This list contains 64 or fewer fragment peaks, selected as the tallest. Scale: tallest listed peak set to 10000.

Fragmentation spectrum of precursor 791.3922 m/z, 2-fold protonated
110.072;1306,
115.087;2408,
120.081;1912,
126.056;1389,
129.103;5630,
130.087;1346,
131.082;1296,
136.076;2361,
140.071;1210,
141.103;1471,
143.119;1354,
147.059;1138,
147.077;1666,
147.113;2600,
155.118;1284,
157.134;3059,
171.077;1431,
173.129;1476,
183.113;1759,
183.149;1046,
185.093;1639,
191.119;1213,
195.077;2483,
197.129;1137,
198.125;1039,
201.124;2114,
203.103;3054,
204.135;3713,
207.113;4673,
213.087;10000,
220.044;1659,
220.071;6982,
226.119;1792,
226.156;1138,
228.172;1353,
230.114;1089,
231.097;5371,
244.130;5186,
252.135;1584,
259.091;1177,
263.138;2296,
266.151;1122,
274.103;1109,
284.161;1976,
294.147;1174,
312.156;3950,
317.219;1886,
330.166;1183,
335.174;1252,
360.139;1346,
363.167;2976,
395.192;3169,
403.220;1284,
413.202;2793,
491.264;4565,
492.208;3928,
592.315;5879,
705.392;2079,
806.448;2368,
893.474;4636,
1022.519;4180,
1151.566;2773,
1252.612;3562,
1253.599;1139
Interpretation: ETVTEESTITC(pam)LGK
Confidence: 90%
Other contenders: n/a
Formula: C65H112N16O27S | Calculated monoisotopic mass: 1580.7604 Da | Error: +6.0 ppm | Matched intensity: 51% | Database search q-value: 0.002 | Protein match: Elongation factor 2 (Q9NDT2) | Residues: 526-539 | Organism: Plasmodium falciparum
Peak assignments: 129.103 y1-H2O; 130.087 y1-NH3; 147.113 y1; 173.129 TV-CO internal; 183.113 TV-H2O internal; 201.124 TV internal; 203.103 a2; 204.135 y2; 213.087 b2-H2O; 231.097 b2; 259.091 EE internal; 312.156 b3-H2O; 317.219 y3; 330.166 b3; 360.139 TEE internal; 403.220 STIT internal; 413.202 b4-H2O; 491.264 y4; 592.315 y5; 705.392 y6; 806.448 y7; 893.474 y8; 1022.519 y9; 1151.566 y10; 1252.612 y11

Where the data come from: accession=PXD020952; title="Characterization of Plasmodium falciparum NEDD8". Sample: Plasmodium falciparum D10. Recorded for this sample: strain: D10; material: asexual erythrocytic stage parasites (saponin-isolated); genotype: expressing HA-tagged PfNEDD8; treatment: anti-HA immunoprecipitation; medium: RPMI1640-albumax in human erythrocytes; time: asynchronous culture; extract: anti-HA immunoprecipitate, in-gel trypsin digest. Digestion: trypsin. Acquisition: HCD on Q Exactive HF.